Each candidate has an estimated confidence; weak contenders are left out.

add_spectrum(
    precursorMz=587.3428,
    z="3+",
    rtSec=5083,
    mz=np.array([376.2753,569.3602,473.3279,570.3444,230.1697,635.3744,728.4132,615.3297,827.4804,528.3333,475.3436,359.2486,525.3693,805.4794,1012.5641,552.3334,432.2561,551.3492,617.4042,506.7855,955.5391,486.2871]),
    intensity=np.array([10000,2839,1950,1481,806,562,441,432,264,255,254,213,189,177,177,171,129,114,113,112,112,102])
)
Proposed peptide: [+229.1629]-QQELVQGIC[+57.0215]VK[+229.1629] [0.99]
Modified residues: a TMT 6/10/11-plex tag on the N-terminus, carbamidomethylation on C9 and a TMT 6/10/11-plex tag on K11 | Mass error: -0.1 ppm | Cleavages seen: 9 of 10 | Species: Felis catus | Stretches of unproven order: Q1-Q2
Annotated peaks: 230.1697: intact tag; 359.2486: y1-NH3; 376.2753: y1; 475.3436: y2; 486.2871: b2; 615.3297: b3; 635.3744: y3; 728.4132: b4; 805.4794: y5; 827.4804: b5; 955.5391: b6; 1012.5641: b7

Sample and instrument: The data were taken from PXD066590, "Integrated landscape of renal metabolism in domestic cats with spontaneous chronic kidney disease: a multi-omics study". The sample was sourced from Felis catus. Experimental condition: material: kidney medulla. Proteolysis: trypsin. Measured on Orbitrap Fusion Lumos.